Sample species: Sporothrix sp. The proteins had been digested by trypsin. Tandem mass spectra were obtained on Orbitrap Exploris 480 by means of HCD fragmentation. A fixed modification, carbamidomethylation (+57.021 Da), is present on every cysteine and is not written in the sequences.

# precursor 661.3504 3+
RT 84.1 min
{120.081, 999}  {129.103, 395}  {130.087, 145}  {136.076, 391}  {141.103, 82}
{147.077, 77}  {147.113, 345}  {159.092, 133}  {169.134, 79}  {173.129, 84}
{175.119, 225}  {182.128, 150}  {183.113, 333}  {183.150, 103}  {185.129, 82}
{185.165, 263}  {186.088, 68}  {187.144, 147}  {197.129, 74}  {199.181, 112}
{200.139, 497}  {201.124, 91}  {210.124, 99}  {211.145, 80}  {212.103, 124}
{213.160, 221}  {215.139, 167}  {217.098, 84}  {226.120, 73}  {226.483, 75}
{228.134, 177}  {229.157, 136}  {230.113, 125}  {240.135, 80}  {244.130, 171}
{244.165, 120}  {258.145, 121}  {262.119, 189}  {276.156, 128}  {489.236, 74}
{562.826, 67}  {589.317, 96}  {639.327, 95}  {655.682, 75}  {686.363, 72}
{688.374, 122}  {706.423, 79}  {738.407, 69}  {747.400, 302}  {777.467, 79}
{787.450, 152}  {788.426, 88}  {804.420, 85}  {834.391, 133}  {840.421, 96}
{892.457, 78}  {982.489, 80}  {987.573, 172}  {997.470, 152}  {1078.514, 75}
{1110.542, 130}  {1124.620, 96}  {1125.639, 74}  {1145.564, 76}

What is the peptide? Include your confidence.
  QVFNPNSAHSIVVEALEK 99%

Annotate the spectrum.
147.113 y1 | 276.156 y2 | 589.317 y5 | 688.374 y6 | 787.450 y7 | 987.573 y9 | 1124.620 y10 | 562.826 y10++ | 747.400 y14++ | 804.420 y15++ | 228.134 b2 | 489.236 b4 | 129.103 y1-H2O | 130.087 y1-NH3 | 258.145 y2-H2O | 738.407 y14-H2O++ | 210.124 b2-H2O | 639.327 b12-NH3++ | 200.139 a2 | 655.682 prec-NH3+++ | 173.129 internal SI-CO | 183.113 internal SI-H2O | 185.129 internal AL | 185.165 internal IV-CO | 201.124 internal SI | 212.103 internal NP | 213.160 internal IV | 262.119 internal FN | 120.081 immonium F

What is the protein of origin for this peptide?
EF-hand domain-containing protein (SEPCBS119000_004344, A0ABP0DRT7, Sporothrix epigloea), residues 371 to 388.